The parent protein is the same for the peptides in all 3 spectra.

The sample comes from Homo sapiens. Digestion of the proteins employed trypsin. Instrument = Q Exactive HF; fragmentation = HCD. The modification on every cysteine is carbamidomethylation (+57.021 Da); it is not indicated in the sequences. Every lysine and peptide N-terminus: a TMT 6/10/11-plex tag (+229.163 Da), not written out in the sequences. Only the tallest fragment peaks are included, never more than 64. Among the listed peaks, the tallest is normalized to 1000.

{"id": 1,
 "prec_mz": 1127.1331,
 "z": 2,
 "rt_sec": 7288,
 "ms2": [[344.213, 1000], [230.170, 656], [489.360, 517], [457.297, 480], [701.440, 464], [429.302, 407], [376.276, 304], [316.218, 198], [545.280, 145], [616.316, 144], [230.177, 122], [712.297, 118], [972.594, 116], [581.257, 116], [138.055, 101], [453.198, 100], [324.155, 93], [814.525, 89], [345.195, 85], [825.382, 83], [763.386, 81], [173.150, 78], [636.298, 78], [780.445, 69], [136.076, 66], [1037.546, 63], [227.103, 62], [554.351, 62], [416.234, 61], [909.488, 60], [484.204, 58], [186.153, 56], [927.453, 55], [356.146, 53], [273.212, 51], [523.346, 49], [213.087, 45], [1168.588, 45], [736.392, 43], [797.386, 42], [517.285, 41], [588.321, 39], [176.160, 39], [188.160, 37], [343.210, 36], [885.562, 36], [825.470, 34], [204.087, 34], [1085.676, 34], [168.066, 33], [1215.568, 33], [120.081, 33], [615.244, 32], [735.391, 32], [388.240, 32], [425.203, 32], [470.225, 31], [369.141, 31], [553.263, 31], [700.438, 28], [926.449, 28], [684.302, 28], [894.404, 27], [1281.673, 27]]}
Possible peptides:
* NLPPEEQMISALPDIK	99%
Peak identities:
- y1, 376.276
- y2, 489.360
- y4, 701.440
- y5, 814.525
- y6, 885.562
- y7, 972.594
- y8, 1085.676
- b1, 344.213
- b2, 457.297
- b3, 554.351
- b5, 780.445
- b6, 909.488
- b7, 1037.546
- b8, 1168.588
- b9, 1281.673
- a1, 316.218
- a2, 429.302
- int PD, 213.087
- int PE, 227.103
- int PPE, 324.155
- int PEE, 356.146
- int PPEE, 453.198
- int PEEQ, 484.204
- int PPEEQ, 581.257
- int PEEQM, 615.244
- int PPEEQM, 712.297
- whole tag, 230.170

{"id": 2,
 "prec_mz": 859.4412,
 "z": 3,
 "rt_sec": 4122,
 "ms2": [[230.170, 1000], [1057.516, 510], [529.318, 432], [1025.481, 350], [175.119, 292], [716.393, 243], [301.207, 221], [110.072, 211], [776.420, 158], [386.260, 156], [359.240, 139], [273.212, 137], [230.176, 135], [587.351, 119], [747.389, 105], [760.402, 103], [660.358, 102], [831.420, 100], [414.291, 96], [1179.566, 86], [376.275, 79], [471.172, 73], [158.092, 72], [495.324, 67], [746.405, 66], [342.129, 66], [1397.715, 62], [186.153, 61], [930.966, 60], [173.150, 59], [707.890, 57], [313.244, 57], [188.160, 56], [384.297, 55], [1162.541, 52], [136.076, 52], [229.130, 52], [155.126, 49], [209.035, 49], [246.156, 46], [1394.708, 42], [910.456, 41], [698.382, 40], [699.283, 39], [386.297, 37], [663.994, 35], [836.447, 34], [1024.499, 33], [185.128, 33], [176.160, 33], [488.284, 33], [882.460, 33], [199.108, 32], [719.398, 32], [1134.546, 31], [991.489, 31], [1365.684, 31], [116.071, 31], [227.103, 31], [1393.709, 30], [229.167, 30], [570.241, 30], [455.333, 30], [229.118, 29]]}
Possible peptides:
* ALDMSYDHKPEDEVELAR	99%
Peak identities:
- y1, 175.119
- y2, 246.156
- y3, 359.240
- y4, 488.284
- y5, 587.351
- y6, 716.393
- y7, 831.420
- y9, 1057.516
- y10++, 707.890
- y11++, 776.420
- y15++, 1024.499
- b1, 301.207
- b2, 414.291
- b3, 529.318
- b4, 660.358
- b5, 747.389
- b6, 910.456
- b7, 1025.481
- b8, 1162.541
- b9++, 760.402
- b12++, 930.966
- y1-NH3, 158.092
- y2-NH3, 229.130
- y6-H2O, 698.382
- a1, 273.212
- a2, 386.297
- a5, 719.398
- a6, 882.460
- a8, 1134.546
- int LA, 185.128
- int PE-CO, 199.108
- int PE, 227.103
- int LD, 229.118
- int PED, 342.129
- int PEDE, 471.172
- int HK, 495.324
- int PEDEV, 570.241
- int PEDEVE, 699.283
- imm H, 110.072
- imm Y, 136.076
- whole tag, 230.170

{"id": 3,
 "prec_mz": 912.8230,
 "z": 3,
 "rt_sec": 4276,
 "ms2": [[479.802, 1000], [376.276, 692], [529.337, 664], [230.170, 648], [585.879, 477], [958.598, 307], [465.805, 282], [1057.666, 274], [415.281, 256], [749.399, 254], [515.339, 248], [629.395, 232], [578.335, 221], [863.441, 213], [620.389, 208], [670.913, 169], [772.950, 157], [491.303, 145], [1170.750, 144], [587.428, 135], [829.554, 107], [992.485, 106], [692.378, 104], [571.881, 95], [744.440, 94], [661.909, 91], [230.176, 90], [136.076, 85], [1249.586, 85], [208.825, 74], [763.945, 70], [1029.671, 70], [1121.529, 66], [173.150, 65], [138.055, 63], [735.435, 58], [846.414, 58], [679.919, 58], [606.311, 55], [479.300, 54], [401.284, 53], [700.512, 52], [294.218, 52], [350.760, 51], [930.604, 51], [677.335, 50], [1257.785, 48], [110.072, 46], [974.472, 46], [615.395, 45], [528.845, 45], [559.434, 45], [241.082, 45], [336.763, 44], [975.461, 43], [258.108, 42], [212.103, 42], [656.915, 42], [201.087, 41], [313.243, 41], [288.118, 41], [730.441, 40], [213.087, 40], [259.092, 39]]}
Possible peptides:
* KLEEVLSTEGAEENGNSDK	99%
Peak identities:
- y1, 376.276
- y2, 491.303
- y3, 578.335
- y4, 692.378
- y5, 749.399
- y6, 863.441
- y7, 992.485
- y8, 1121.529
- y10, 1249.586
- b1, 587.428
- b1++, 294.218
- b2, 700.512
- b2++, 350.760
- b3, 829.554
- b3++, 415.281
- b4, 958.598
- b4++, 479.802
- b5, 1057.666
- b5++, 529.337
- b6, 1170.750
- b6++, 585.879
- b7, 1257.785
- b7++, 629.395
- b8++, 679.919
- b9++, 744.440
- b10++, 772.950
- y6-NH3, 846.414
- y7-H2O, 974.472
- y7-NH3, 975.461
- b7-H2O++, 620.389
- b8-H2O++, 670.913
- b9-H2O++, 735.435
- b10-H2O++, 763.945
- a1, 559.434
- a4, 930.604
- a5, 1029.671
- int AE, 201.087
- int EE-H2O, 241.082
- int EGA, 258.108
- int EE, 259.092
- int TEG, 288.118
- whole tag, 230.170

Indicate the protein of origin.
Protein phosphatase 1G (PPM1G, O15355).

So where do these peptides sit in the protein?
ALDMSYDHKPEDEVELAR (359-376), NLPPEEQMISALPDIK (410-425), KLEEVLSTEGAEENGNSDK (521-539).

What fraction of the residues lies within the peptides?
Sequence coverage is 10% (53 of 546 residues).